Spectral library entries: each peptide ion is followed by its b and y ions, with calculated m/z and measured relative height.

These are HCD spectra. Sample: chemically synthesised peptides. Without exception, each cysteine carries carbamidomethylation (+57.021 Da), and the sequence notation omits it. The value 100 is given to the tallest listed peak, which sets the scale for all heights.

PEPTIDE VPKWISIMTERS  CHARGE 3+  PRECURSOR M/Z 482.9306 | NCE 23
106.050		7 (y1)
197.128		3 (b2)
246.624		8 (y4++)
262.151		3 (y2)
312.145		36 (y5++)
356.213		8 (b6++)
368.687		9 (y6++)
391.194		13 (y3)
412.203		3 (y7++)
412.755		14 (b7++)
478.275		8 (b8++)
492.241		93 (y4)
511.303		2 (b4)
623.282		100 (y5)
624.387		9 (b5)
625.832		14 (y10++)
674.358		83 (y11++)
711.419		30 (b6)
736.366		13 (y6)
823.398		9 (y7)
824.503		24 (b7)
936.482		1 (y8)
955.543		1 (b8)
1122.561		3 (y9)

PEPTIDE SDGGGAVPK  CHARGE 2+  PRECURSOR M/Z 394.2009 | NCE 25
147.113		9 (y1)
203.066		43 (b2)
244.166		70 (y2)
260.088		4 (b3)
343.234		4 (y3)
350.685		2 (y8++)
445.168		3 (b6)
471.293		12 (y5)
528.314		11 (y6)
544.236		3 (b7)
585.336		100 (y7)
700.362		15 (y8)

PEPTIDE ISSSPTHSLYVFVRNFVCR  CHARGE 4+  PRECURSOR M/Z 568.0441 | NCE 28
201.123		11 (b2)
549.287		3 (y8++)
566.296		7 (y13+++)
598.821		3 (y9++)
599.979		2 (y14+++)
632.330		33 (y15+++)
661.340		17 (y16+++)
680.353		6 (y10++)
690.351		39 (y17+++)
719.362		100 (y18+++)
736.895		5 (y11++)
780.411		12 (y12++)
848.941		7 (y13++)
899.464		3 (y14++)
947.991		9 (y15++)

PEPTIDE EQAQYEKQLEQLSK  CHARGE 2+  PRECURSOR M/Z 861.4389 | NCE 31
147.113		33 (y1)
234.145		100 (y2)
258.108		67 (b2)
329.146		22 (b3)
347.229		56 (y3)
457.204		11 (b4)
475.287		44 (y4)
604.330		33 (y5)
620.267		11 (b5)
697.370		22 (y11++)
717.414		33 (y6)
732.888		78 (y12++)
749.310		11 (b6)
788.386		11 (b13++)
796.918		22 (y13++)
845.473		33 (y7)
973.568		56 (y8)
1005.464		11 (b8)
1102.610		67 (y9)
1118.548		22 (b9)
1247.590		22 (b10)
1265.674		89 (y10)
1393.732		22 (y11)
1464.769		44 (y12)
1488.733		11 (b12)

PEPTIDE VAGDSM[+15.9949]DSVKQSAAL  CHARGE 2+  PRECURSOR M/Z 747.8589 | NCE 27
132.102		32 (y1)
171.113		84 (b2)
203.139		100 (y2)
228.134		20 (b3)
274.176		14 (y3)
343.161		43 (b4)
361.208		12 (y4)
430.193		11 (b5)
489.267		13 (y5)
503.729		1 (b10++)
567.758		10 (b11++)
576.782		4 (y11++)
577.229		12 (b6)
611.274		20 (b12++)
617.362		73 (y6)
646.793		33 (b13++)
662.806		14 (y13++)
682.312		38 (b14++)
692.256		19 (b7)
698.325		19 (y14++)
716.430		10 (y7)
779.288		20 (b8)
803.462		18 (y8)
878.356		34 (b9)
918.489		21 (y9)
1006.451		8 (b10)
1065.525		13 (y10)
1134.510		11 (b11)
1152.557		18 (y11)
1221.542		9 (b12)
1267.583		6 (y12)
1292.579		13 (b13)
1324.605		21 (y13)
1363.616		4 (b14)
1395.642		4 (y14)

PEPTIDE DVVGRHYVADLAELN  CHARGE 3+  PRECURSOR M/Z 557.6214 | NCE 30
133.061		58 (y1)
215.103		4 (b2)
246.145		13 (y2)
314.171		4 (b3)
371.193		1 (b4)
414.212		6 (b7++)
463.746		7 (b8++)
499.264		8 (b9++)
527.294		1 (b5)
556.778		100 (b10++)
613.320		51 (b11++)
648.838		51 (b12++)
664.353		4 (b6)
713.360		46 (b13++)
769.902		2 (b14++)
827.416		3 (b7)
926.484		5 (b8)
997.521		2 (b9)
1112.548		5 (b10)
1225.632		2 (b11)
1296.670		1 (b12)
1425.712		1 (b13)

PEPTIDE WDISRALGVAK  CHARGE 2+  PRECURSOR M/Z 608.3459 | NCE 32
147.113		79 (y1)
218.150		100 (y2)
302.114		31 (b2)
317.218		8 (y3)
365.188		1 (b6++)
374.240		24 (y4)
401.251		1 (y8++)
415.198		3 (b3)
450.240		7 (b8++)
457.793		89 (y9++)
487.324		6 (y5)
499.775		5 (b9++)
515.306		17 (y10++)
558.361		5 (y6)
658.331		8 (b5)
714.462		3 (y7)
729.368		8 (b6)
801.494		25 (y8)
842.452		19 (b7)
899.473		51 (b8)
914.578		28 (y9)
998.542		85 (b9)
1029.605		30 (y10)
1069.579		65 (b10)

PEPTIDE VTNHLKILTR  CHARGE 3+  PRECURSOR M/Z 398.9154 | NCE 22
175.119		2 (y1)
201.123		7 (b2)
251.671		3 (y4++)
276.167		3 (y2)
315.719		2 (y5++)
347.206		4 (b6++)
372.261		2 (y6++)
389.251		11 (y3)
403.748		5 (b7++)
440.790		7 (y7++)
452.225		1 (b4)
497.811		38 (y8++)
502.335		9 (y4)
548.335		100 (y9++)
565.309		3 (b5)
630.430		3 (y5)
693.404		3 (b6)
743.514		3 (y6)

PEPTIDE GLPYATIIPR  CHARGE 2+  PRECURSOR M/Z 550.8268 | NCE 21
171.113		2 (b2)
268.166		2 (b3)
272.172		2 (y2)
385.256		2 (y3)
465.774		100 (y8++)
498.340		2 (y4)
502.266		3 (b5)
599.388		5 (y5)
603.314		1 (b6)
670.425		5 (y6)
833.488		3 (y7)
930.541		6 (y8)

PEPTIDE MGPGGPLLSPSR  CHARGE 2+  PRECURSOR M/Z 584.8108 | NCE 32
175.119		3 (y1)
189.069		4 (b2)
286.122		4 (b3)
343.143		4 (b4)
359.204		16 (y3)
385.232		10 (y7++)
400.165		9 (b5)
413.743		3 (y8++)
446.236		43 (y4)
490.780		100 (y10++)
519.291		30 (y11++)
559.320		22 (y5)
610.302		2 (b7)
672.404		7 (y6)
723.386		2 (b8)
769.457		55 (y7)
826.478		25 (y8)
883.500		33 (y9)
980.552		9 (y10)
1037.574		11 (y11)

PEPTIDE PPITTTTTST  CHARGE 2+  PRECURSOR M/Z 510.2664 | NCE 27
120.066		100 (y1)
195.113		2 (b2)
207.098		81 (y2)
308.145		6 (y3)
308.197		32 (b3)
409.245		20 (b4)
510.292		49 (b5)
611.340		30 (b6)
712.388		56 (b7)
813.435		91 (b8)
900.467		34 (b9)

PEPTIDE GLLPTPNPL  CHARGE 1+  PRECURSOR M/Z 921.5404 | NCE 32
171.113		6 (b2)
229.155		95 (y2)
284.197		10 (b3)
343.198		7 (y3)
440.250		74 (y4)
541.298		14 (y5)
638.351		100 (y6)
693.393		6 (b7)
751.435		10 (y7)

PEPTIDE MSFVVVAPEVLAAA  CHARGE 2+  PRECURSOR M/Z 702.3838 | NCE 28
161.092		41 (y2)
219.080		48 (b2)
232.129		18 (y3)
345.213		11 (y4)
366.148		52 (b3)
444.282		3 (y5)
465.217		66 (b4)
564.285		74 (b5)
573.324		3 (y6)
663.353		75 (b6)
670.377		66 (y7)
734.391		100 (b7)
741.414		41 (y8)
831.443		3 (b8)
960.486		61 (b9)
1059.554		82 (b10)
1172.638		16 (b11)
1243.676		7 (b12)